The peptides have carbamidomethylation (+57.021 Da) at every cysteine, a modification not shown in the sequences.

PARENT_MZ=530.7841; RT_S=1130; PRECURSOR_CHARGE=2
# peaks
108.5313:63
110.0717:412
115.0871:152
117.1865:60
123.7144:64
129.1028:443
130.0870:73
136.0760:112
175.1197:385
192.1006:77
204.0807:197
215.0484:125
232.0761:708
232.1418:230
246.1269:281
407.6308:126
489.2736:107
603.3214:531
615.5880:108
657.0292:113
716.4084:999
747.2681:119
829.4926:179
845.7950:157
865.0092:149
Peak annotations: 716.4084: y6+ | 232.0761: b2+ | 603.3214: y5+ | 175.1197: y1+ | 232.1418: y2+ | 204.0807: a2+ | 829.4926: y7+
Peptide matches:
1. ACIINKEGR - very strong
PTMs: only the fixed ones
Formula: C43H77N15O14S
Matched intensity: 54%
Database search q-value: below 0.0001
Neutral mass: 1059.554 Da
Stretches of unproven order: A1-C2, N5-E7

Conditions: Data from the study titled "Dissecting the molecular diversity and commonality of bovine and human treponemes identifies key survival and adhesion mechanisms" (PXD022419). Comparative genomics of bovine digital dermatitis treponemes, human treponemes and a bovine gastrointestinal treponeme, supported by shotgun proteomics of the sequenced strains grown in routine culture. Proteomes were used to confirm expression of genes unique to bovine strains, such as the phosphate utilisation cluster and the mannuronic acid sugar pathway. Conditions of this sample: material: cell pellet. Proteolysis: trypsin. Spectrometer: Q Exactive.